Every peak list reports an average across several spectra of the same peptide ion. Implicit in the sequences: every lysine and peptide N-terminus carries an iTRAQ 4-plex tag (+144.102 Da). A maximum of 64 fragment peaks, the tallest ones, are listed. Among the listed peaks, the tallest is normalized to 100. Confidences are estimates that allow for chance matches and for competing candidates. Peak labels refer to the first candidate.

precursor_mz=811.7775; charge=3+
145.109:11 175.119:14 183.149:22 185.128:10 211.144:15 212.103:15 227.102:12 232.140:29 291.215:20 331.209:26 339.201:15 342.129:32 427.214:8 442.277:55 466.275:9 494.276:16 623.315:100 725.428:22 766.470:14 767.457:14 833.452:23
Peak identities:
y1 +R 175.119
y4 +PIG 442.277
b1 +S 232.140
b2 +V 331.209
b3 +Y 494.276
b4 +E 623.315
b6 +PL 833.452
y7-CH4SO 725.428
a3 466.275
internal-PL-CO 183.149
internal-IA 185.128
internal-PL 211.144
internal-EP 227.102
internal-PLQ 339.201
cleaved tag 145.109
Matches:
* SVYEPLQTGLIAIDSM[+15.9949]IPIGR: 0.90
PTMs: oxidation on M16 | Molecular formula: C106[13C]3H181N26[15N]O33S | Backbone bonds with an ion: 7 of 20 | Source protein: ATP synthase subunit alpha, chloroplastic (atpA, P56757) | Location: 142-162

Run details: This sample is of Arabidopsis thaliana origin. Fragmentation: HCD.